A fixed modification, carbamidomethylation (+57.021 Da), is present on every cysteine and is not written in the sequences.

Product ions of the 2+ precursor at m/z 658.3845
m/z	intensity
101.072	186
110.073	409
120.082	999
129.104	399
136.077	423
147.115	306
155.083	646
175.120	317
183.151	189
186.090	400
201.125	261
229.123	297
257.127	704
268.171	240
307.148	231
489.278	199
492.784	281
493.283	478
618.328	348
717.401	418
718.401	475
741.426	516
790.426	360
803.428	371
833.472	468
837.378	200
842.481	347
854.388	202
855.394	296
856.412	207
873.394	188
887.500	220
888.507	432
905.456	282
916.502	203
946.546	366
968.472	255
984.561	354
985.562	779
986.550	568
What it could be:
* ANAILGVSLAVCK [99%]
Mods: only the fixed ones | Formula: C57H102N16O17S | Calculated mass: 1314.7330 Da | Intensity explained: 19% | Backbone bonds with an ion: 6 of 12 | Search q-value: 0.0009 | Neutral mass: 1314.754 Da | Termini: one end was not made by the enzyme | Residues the ladder does not order: A1-N2, G6-V11
Fragment annotation: 147.115 [y1]; 307.148 [y2]; 833.472 [y8]; 946.546 [y9]; 186.090 [b2]; 257.127 [b3]; 129.104 [y1-H2O]

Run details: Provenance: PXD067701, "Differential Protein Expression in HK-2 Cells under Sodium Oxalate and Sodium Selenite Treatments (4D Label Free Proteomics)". The specimen is from Homo sapiens. Sample conditions: strain: HK-2; material: cells; treatment: sodium oxalate. Enzyme used for proteolysis: trypsin. Peptides were fragmented with HCD and the spectra were recorded on Q Exactive.